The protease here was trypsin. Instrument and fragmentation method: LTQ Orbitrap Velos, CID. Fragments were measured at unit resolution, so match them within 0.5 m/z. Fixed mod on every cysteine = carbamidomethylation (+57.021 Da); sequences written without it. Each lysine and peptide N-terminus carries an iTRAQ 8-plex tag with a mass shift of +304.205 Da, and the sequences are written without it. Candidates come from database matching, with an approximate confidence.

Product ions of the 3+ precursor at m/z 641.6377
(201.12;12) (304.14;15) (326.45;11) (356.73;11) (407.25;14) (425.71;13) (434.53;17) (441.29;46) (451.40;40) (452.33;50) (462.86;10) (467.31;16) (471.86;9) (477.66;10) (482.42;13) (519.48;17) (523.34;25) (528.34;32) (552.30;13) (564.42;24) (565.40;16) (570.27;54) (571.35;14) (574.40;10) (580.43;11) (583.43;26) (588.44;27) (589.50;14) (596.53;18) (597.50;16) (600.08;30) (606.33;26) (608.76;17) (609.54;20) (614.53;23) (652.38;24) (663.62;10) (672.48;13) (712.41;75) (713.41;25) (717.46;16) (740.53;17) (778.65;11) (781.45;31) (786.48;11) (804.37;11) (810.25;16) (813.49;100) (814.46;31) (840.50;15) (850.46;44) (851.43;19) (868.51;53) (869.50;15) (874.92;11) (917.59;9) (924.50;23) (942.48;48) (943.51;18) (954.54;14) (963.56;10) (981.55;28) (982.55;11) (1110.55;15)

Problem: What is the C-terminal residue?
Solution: Arginine [R].

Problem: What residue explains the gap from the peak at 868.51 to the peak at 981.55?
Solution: Delta = 113.04; match: leucine or isoleucine (L/I) (residue mass 113.08).

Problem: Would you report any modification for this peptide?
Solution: Yes, this peptide carries oxidation on M1.

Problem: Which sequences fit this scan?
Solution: M(+15.99)AEESLETAAEHER (0.99)

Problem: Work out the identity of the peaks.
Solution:
| m/z | ion |
|---|---|
| 304.14 | y2 |
| 356.73 | y6++ |
| 407.25 | y7++ |
| 441.29 | y3 |
| 452.33 | b1 |
| 471.86 | y8++ |
| 523.34 | b2 |
| 528.34 | y9++ |
| 552.30 | y4-H2O |
| 570.27 | y4 |
| 571.35 | y4 isotope |
| 606.33 | b8++ |
| 652.38 | b3 |
| 712.41 | y6 |
| 713.41 | y6 isotope |
| 781.45 | b4 |
| 813.49 | y7 |
| 814.46 | y7 isotope |
| 840.50 | a5 |
| 850.46 | b5-H2O |
| 851.43 | b5-H2O isotope |
| 868.51 | b5 |
| 869.50 | b5 isotope |
| 874.92 | b13++ |
| 924.50 | y8-H2O |
| 942.48 | y8 |
| 943.51 | y8 isotope |
| 963.56 | b6-H2O |
| 981.55 | b6 |
| 982.55 | b6 isotope |
| 1110.55 | b7 |

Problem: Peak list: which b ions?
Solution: b1, b2, b3, b4, b5, b6, b7, b8 and b13.

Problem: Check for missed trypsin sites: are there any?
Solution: Zero missed sites.